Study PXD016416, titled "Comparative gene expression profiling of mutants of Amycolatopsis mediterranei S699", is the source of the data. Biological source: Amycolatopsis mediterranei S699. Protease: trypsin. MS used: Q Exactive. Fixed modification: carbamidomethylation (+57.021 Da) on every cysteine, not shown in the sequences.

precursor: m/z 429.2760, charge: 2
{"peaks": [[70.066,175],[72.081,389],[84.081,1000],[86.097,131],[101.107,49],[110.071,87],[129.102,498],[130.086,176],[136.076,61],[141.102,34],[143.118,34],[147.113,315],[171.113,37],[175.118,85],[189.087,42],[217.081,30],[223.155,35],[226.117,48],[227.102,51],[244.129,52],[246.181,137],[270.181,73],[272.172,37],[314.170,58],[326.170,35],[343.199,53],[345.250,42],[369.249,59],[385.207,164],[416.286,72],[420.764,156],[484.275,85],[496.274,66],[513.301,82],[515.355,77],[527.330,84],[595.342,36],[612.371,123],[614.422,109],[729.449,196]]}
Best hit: KDVVAVVK
Estimated confidence: very strong
Could also be: none in contention
Modifications: none
Elemental formula: C39H72N10O11
Theoretical neutral mass: 856.5382 Da
Bonds covered: 7 of 7
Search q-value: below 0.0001
Protein: Serine protease (RAM_00670, A0A9R0NQ85)
Residues whose order the peaks leave open: none
Fragment assignments: 84.081: immonium K-NH3, 129.102: y1-H2O, 72.081: immonium V, 147.113: y1, 729.449: y7, 130.086: y1-NH3, 385.207: internal-DVVA, 420.764: prec-NH3++, 246.181: y2, 612.371: b6, 614.422: y6, 513.301: b5, 515.355: y5, 270.181: internal-VVA, 416.286: y4, 496.274: b5-NH3, 369.249: internal-VVAV, 314.170: internal-DVV, 343.199: b3, 244.129: b2, 227.102: b2-NH3, 101.107: a1, 226.117: b2-H2O, 345.250: y3, 171.113: internal-VA, 595.342: b6-NH3, 326.170: b3-NH3, 143.118: internal-VA-CO